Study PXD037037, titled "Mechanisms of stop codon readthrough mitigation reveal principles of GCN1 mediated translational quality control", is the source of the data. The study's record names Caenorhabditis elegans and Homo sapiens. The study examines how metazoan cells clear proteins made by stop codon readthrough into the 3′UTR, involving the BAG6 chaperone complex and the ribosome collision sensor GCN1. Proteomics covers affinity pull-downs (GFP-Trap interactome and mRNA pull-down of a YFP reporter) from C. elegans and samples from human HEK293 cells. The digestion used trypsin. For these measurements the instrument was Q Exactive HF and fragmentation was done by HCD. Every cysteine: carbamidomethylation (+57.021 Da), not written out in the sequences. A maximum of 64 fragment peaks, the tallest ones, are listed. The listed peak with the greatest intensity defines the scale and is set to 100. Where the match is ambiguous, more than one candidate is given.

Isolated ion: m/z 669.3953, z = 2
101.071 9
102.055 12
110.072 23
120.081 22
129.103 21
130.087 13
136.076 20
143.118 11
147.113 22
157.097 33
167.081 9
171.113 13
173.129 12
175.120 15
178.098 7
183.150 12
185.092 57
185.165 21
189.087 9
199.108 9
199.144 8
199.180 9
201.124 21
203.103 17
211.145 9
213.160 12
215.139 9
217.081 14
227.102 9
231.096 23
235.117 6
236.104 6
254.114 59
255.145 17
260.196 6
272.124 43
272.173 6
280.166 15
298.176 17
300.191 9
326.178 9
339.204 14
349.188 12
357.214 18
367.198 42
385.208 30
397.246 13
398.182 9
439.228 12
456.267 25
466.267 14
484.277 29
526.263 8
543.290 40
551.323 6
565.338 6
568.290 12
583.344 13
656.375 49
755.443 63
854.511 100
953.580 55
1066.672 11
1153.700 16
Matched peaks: 854.511 (y8), 755.443 (y7), 254.114 (b3-H2O), 185.092 (b2), 953.580 (y9), 656.375 (y6), 272.124 (b3), 367.198 (b4-H2O), 543.290 (y5), 157.097 (a2), 385.208 (b4), 484.277 (b5), 185.165 (int LV-CO), 201.124 (int SL), 357.214 (a4), 298.176 (int PSL), 255.145 (y2-NH3), 1153.700 (y11), 280.166 (int PSL-H2O), 175.120 (y1), 466.267 (b5-H2O), 397.246 (int PSLV), 583.344 (b6), 439.228 (y4-NH3), 213.160 (int LV), 173.129 (int SL-CO), 1066.672 (y10), 300.191 (int SLV), 167.081 (b2-H2O), 526.263 (y5-NH3), 199.144 (int VV), 565.338 (b6-H2O), 272.173 (y2)
Peptide call: SPSLVVVISPSPR
Estimated probability: 99%
PTMs: none
Elemental formula: C60H104N16O18
Mass error: +3.4 ppm
Matched intensity: 69%
Bond coverage: 9 of 12
Species: Caenorhabditis elegans
Measured neutral mass: 1336.776 Da